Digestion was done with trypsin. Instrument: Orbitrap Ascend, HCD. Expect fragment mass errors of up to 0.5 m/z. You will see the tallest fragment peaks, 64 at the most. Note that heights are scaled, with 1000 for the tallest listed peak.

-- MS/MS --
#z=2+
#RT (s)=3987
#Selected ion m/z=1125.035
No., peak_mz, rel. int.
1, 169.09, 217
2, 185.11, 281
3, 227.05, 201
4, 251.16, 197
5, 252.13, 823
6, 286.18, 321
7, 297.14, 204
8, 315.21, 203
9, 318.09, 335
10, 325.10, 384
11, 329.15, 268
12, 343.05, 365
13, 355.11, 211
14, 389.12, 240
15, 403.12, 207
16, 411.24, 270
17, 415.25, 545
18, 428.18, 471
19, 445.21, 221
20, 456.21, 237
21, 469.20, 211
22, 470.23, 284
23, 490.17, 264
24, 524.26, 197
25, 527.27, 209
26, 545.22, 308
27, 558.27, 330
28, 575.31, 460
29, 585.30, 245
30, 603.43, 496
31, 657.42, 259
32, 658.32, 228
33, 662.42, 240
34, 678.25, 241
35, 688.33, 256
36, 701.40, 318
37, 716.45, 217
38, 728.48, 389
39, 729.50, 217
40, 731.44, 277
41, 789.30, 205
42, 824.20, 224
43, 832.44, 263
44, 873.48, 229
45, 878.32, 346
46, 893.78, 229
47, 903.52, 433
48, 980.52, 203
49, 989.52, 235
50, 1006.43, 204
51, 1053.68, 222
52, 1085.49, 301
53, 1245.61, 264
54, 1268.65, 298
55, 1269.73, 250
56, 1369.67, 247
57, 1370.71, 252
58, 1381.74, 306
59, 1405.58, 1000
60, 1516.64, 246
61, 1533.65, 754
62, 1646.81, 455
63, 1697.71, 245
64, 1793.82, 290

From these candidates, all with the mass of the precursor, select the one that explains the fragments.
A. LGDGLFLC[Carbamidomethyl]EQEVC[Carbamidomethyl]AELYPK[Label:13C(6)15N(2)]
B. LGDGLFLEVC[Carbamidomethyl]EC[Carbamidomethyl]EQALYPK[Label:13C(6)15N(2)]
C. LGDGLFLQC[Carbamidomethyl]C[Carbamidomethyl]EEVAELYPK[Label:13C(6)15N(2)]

Which one? C, LGDGLFLQC[Carbamidomethyl]C[Carbamidomethyl]EEVAELYPK[Label:13C(6)15N(2)].

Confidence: high, 99%
Assigned peaks:
* 1405.58 = y(11)
* 252.13 = y(2)
* 1533.65 = y(12)
* 415.25 = y(3)
* 603.43 = b(6)
* 428.18 = a(5)
* 575.31 = a(6)
* 1646.81 = y(13)
* 728.48 = y(6)
* 325.10 = b(4)-H2O
* 343.05 = b(4)
* 286.18 = b(3)
* 1085.49 = y(9)
* 1793.82 = y(14)
* 1245.61 = y(10)
* 657.42 = y(5)
* 688.33 = a(7)
* 1516.64 = y(12)-NH3
* 585.30 = b(6)-H2O
* 456.21 = b(5)
* 824.20 = y(13)++
* 716.45 = b(7)
* 729.50 = y(6) isotope
* 315.21 = a(4)